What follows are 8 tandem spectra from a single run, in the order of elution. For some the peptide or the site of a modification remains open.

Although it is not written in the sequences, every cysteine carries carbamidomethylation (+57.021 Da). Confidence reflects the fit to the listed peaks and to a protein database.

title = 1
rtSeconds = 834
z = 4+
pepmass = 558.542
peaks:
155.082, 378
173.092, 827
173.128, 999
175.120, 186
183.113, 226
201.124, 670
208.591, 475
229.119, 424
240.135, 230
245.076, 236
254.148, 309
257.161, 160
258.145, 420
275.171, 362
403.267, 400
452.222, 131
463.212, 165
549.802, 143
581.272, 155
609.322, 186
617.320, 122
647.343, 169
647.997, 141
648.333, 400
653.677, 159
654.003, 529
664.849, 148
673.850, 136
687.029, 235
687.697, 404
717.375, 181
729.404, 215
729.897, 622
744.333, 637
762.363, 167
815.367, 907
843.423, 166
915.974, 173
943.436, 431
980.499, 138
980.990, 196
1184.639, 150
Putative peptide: LSSLNLTPDPEM[Oxidation]EPPPKPPR
Confidence: 45%
Ions assigned:
mz,ion
175.12,y1
915.97,y16++
201.12,b2
729.40,b7
980.50,b18++
183.11,b2-H2O
173.13,a2

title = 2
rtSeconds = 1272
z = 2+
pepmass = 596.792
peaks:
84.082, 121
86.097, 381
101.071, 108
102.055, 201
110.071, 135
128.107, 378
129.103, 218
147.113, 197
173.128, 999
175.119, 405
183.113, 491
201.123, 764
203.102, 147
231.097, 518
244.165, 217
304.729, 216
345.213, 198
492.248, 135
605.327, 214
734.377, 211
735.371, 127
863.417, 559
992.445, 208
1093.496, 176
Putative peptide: VTEEELM[Oxidation]TPK
Confidence: 99%
Ions assigned:
mz,ion
147.11,y1
244.17,y2
345.21,y3
492.25,y4
605.33,y5
734.38,y6
863.42,y7
1093.50,y9
201.12,b2
129.10,y1-H2O
183.11,b2-H2O
173.13,a2
203.10,internal TE-CO
231.10,internal TE
84.08,imm. K-NH3
86.10,imm. L/I
102.06,imm. E

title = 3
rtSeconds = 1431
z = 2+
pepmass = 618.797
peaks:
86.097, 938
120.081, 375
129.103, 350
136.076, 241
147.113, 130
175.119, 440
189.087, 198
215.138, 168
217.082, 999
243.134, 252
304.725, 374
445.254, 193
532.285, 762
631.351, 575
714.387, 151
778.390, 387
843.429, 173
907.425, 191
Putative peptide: SELEM[Oxidation]VSGNVR
Confidence: 99%
Ions assigned:
mz,ion
175.12,y1
445.25,y4
532.29,y5
631.35,y6
778.39,y7
907.43,y8
217.08,b2
714.39,y7-CH4SO
843.43,y8-CH4SO
189.09,a2
215.14,internal EL-CO
243.13,internal EL
86.10,imm. L/I

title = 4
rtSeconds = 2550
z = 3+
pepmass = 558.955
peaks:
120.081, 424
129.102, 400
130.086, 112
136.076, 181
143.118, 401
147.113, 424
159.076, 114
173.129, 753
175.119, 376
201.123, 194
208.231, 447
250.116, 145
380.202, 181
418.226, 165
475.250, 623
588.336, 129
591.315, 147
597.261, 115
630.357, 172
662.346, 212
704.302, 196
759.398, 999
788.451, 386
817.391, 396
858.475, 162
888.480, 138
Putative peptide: DRGM[Oxidation]VELVPASDTLR
Confidence: 90%
Ions assigned:
mz,ion
175.12,y1
591.32,y5
662.35,y6
759.40,y7
380.20,y7++
858.48,y8
704.30,b6
817.39,b7

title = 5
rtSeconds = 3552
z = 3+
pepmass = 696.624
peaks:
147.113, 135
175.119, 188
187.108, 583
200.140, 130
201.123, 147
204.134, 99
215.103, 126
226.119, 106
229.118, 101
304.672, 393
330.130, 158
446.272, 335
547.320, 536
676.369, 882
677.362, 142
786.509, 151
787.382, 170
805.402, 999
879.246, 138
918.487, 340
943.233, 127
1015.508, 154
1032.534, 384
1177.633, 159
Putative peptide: DDM[Oxidation]EM[Oxidation]CELNLEETGLTR
Confidence: 99%
Ions assigned:
mz,ion
175.12,y1
446.27,y4
547.32,y5
676.37,y6
805.40,y7
918.49,y8
1032.53,y9
787.38,y7-H2O
1015.51,y9-NH3
879.25,b7-CH4SO

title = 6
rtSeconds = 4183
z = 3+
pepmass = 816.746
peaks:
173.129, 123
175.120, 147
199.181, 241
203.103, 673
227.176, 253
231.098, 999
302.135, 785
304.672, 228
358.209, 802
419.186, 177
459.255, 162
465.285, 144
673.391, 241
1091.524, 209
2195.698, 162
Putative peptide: TEAVGQVHIFFQDGM[Oxidation]VTLTPNK
Confidence: 90%
Ions assigned:
mz,ion
358.21,y3
459.26,y4
673.39,y6
1091.52,y10
231.10,b2
302.14,b3
203.10,a2

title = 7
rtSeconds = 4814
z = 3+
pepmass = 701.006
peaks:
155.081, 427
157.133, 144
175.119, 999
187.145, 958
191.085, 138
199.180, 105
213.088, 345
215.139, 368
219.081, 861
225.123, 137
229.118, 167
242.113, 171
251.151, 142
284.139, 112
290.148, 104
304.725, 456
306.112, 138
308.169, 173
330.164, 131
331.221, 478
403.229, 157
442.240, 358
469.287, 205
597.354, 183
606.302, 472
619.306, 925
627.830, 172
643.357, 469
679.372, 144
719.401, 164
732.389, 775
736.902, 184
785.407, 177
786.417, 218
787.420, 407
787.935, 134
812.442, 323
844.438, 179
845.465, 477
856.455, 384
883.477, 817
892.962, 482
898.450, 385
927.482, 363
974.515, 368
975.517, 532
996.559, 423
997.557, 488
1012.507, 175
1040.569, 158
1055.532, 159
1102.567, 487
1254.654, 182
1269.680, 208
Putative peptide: M[Oxidation]ASPEDVSEVLAHIGTCLR
Confidence: 99%
Ions assigned:
mz,ion
175.12,y1
606.30,y5
856.46,y7
927.48,y8
1040.57,y9
785.41,y14++
898.45,y16++
219.08,b2
306.11,b3
155.08,b2-CH4SO
242.11,b3-CH4SO
191.09,a2

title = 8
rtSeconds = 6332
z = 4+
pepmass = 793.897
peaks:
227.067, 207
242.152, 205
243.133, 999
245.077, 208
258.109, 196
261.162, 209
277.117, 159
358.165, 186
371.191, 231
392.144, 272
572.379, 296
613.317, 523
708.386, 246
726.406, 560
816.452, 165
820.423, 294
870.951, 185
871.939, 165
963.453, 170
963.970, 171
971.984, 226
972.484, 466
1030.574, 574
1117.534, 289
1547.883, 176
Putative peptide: ELIEQLFEDLSDTPNNHFTLEDIQALK
Confidence: 90%
Ions assigned:
mz,ion
572.38,y5
816.45,y7
1030.57,y9
820.42,y14++
870.95,y15++
971.98,y17++
243.13,b2
613.32,b5
726.41,b6
1117.53,b9
963.45,y17-NH3++
708.39,b6-H2O
227.07,internal ED-H2O
242.15,internal QL
245.08,internal ED
258.11,internal EQ
261.16,internal LF
277.12,internal FE
371.19,internal IEQ
392.14,internal FED
972.48,y17++ iso1

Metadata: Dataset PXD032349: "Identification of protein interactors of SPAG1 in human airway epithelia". Organism(s): Homo sapiens. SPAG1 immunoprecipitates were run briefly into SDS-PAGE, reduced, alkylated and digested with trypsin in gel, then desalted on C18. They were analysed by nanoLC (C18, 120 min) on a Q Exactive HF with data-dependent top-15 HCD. The digest was prepared with trypsin. The measurements used Q Exactive HF as the mass spectrometer and HCD for fragmentation.